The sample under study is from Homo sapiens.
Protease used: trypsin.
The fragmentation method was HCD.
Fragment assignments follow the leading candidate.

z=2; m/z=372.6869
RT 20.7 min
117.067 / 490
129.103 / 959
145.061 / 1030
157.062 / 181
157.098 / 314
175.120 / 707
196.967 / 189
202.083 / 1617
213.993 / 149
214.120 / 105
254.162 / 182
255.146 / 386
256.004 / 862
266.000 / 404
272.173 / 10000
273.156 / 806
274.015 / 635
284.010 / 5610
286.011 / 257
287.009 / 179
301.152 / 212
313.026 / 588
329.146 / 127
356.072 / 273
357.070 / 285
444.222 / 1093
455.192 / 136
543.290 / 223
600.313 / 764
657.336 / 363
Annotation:
m/z 272.173: y2
m/z 202.083: b3
m/z 444.222: y4
m/z 145.061: b2
m/z 129.103: internal GV-28
m/z 273.156: a4
m/z 600.313: y6
m/z 175.120: y1
m/z 117.067: a2
m/z 255.146: y2-17
m/z 657.336: y7
m/z 157.098: internal GV
m/z 543.290: y5
m/z 301.152: b4
m/z 254.162: y2-18
m/z 455.192: b6-18
m/z 329.146: internal GVGD
m/z 214.120: internal GGV
Putative peptide: SGGVGDPR
How sure: 0.99
Also possible: none found
Modifications: none
Chemical formula: C29H49N11O12
Share of listed intensity explained: 67%
Bonds covered: 6 of 7
Taxon: Homo sapiens
Order not fixed by the main ion series: G5-D6